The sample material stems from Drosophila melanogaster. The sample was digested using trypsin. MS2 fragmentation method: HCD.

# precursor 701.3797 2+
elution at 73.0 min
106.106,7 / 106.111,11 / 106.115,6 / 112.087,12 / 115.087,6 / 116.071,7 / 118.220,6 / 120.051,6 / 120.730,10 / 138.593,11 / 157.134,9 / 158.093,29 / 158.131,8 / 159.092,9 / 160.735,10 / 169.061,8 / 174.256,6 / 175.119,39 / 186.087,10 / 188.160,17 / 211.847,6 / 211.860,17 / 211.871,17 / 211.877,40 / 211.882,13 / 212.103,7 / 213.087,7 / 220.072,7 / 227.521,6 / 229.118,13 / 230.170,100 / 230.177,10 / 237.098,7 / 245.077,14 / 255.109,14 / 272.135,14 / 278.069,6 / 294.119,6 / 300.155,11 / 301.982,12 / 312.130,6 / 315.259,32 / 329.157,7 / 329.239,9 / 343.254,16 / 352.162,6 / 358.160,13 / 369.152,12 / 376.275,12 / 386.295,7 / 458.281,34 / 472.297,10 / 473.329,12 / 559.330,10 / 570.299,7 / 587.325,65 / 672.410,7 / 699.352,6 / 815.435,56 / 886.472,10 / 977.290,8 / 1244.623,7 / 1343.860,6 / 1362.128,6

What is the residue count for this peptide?
The peptide has 11 residues.

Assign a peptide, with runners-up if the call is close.
(tmt)-IDEIDAIGGNR - confident

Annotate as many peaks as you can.
230.17 tag ion; 587.33 b3; 815.44 b5; 175.12 y1; 458.28 b2; 315.26 a1; 158.09 y1-NH3; 343.25 b1; 272.14 y2-NH3; 358.16 internal DEI; 112.09 imm R-NH3; 300.16 internal IDA; 886.47 b6; 559.33 a3; 329.16 y3-NH3; 570.30 y6-NH3

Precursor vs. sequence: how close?
The mass error is -1.0 ppm, as the calculated m/z is 701.3804.

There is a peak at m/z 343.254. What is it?
m/z 343.254, ion b1, the first residue (I), charge 1+.